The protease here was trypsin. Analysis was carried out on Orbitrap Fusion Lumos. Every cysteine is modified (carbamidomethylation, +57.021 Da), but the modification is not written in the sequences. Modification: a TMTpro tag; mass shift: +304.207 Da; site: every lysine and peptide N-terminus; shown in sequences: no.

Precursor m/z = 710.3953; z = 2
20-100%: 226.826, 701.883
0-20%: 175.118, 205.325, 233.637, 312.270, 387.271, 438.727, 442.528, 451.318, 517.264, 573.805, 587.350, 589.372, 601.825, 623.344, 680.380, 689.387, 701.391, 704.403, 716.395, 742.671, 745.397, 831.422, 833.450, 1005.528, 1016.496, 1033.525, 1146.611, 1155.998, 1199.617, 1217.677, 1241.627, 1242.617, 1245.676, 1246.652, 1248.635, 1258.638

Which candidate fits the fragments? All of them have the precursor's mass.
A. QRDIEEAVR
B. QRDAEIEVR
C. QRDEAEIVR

Option: C; peptide: QRDEAEIVR. Matches among the b and y ions: 9 for A, 9 for B and 14 for C.

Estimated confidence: high, 99%
Labelled peaks:
* 701.883 = p-NH3^2
* 1033.525 = b6
* 175.118 = y1
* 1245.676 = b8
* 716.395 = y6
* 1217.677 = a8
* 387.271 = y3
* 573.805 = b7^2
* 517.264 = b6^2
* 701.391 = p-H2O^2
* 831.422 = y7
* 623.344 = b8^2
* 1146.611 = b7
* 587.350 = y5
* 1005.528 = a6
* 833.450 = b4
* 1016.496 = b6-NH3
* 704.403 = b3
* 589.372 = b2